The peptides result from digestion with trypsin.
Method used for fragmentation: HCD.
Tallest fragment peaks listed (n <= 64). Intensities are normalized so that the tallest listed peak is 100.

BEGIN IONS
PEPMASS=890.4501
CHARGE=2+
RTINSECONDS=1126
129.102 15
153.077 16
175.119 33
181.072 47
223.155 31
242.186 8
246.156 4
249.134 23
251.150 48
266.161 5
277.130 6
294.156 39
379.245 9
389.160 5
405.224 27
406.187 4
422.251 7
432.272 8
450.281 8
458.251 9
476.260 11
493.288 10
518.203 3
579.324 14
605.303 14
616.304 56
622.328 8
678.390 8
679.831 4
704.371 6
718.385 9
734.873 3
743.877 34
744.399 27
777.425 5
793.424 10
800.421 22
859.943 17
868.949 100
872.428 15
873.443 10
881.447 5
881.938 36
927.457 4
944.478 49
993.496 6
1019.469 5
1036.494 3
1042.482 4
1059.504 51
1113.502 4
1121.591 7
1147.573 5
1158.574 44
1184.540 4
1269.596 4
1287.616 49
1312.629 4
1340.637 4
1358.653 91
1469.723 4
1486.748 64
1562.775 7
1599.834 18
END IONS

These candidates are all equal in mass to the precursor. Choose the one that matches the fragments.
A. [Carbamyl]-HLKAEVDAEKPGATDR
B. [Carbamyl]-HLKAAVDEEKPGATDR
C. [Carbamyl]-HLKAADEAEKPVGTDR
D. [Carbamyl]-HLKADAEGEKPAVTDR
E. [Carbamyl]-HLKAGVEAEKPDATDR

Final answer: A, [Carbamyl]-HLKAEVDAEKPGATDR.

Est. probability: 99%
Fragment ions:
* 1358.653 = y13
* 1486.748 = y14
* 616.304 = y6
* 1059.504 = y10
* 1287.616 = y12
* 944.478 = y9
* 181.072 = b1
* 1158.574 = y11
* 294.156 = b2
* 881.938 = parent-NH3++
* 743.877 = y14++
* 175.119 = y1
* 744.399 = y7
* 405.224 = b3-NH3
* 800.421 = y15++
* 1599.834 = y15
* 153.077 = a1
* 605.303 = b5-NH3
* 476.260 = b4-NH3
* 873.443 = y8
* 493.288 = b4
* 242.186 = internal LK
* 622.328 = b5
* 422.251 = b3
* 704.371 = b6-NH3
* 1147.573 = b10-NH3
* 266.161 = a2
* 881.447 = parent-H2O++
* 1019.469 = b9-NH3
* 1469.723 = y14-NH3
* 1269.596 = y12-H2O
* 679.831 = y13++
* 1340.637 = y13-H2O
* 1042.482 = y10-NH3
* 927.457 = y9-NH3
* 734.873 = y14-H2O++